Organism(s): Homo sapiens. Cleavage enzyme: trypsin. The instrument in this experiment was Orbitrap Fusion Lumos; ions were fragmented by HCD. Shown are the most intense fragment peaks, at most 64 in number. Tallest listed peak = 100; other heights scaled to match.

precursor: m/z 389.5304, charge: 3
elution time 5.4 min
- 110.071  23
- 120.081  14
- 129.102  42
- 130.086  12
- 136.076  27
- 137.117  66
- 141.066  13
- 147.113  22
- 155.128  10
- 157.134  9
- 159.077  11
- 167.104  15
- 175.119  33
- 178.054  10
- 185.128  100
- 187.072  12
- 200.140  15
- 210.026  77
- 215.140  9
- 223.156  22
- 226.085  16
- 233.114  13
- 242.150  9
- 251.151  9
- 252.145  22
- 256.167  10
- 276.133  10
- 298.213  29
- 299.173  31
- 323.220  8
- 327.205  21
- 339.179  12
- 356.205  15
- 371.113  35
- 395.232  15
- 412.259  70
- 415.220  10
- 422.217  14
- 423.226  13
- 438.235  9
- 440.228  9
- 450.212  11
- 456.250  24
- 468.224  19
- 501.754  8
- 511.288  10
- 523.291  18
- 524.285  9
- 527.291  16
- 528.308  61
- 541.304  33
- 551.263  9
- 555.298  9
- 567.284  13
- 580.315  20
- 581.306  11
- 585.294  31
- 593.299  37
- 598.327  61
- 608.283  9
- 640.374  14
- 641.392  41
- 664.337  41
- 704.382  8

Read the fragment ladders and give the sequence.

Taking the precursor at m/z 389.5304 with its charge of 3+, we get a neutral mass of 1165.569 Da.

The y series goes from the C-terminus, and its starting value is water plus a proton (19.018):
y1 185.128: +166.110 = R(+10.01)
y2 298.213: +113.085 = L/I
y3 412.259: +114.046 = N
y4 541.304: +129.045 = E
y5 598.327: +57.023 = G
Subtracting the last y ion from MH+: 568.25 = an open gap

The b series goes from the N-terminus, and its starting value is a proton (1.007):
b ion 252.145: +251.138 = an open gap
b ion 339.179: +87.034 = S
b ion 468.224: +129.045 = E

From b 468.224, y 598.327 and the neutral mass: 101.03 = T

These steps get as far as <gap 251.138>SETGENLR[+10.0083], leaving the gaps open. L stands for leucine or isoleucine, which have the same mass.

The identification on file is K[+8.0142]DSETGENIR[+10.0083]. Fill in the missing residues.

- K[+8.0142]D: calculated 251.136, observed 251.138
Its calculated mass is 1165.569 Da, and the precursor gives 1165.569.

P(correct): 99%
Assigned peaks:
y1 185.13
y2 298.21
y3 412.26
y4 541.30
y5 598.33
b2 252.15
b3 339.18
b4 468.22
y3-NH3 395.23
y4-H2O 523.29
y4-NH3 524.29
y5-H2O 580.32
y5-NH3 581.31
b4-H2O 450.21
b5-H2O 551.26
b5-H2O^2+ 276.13
b6-H2O 608.28
a4 440.23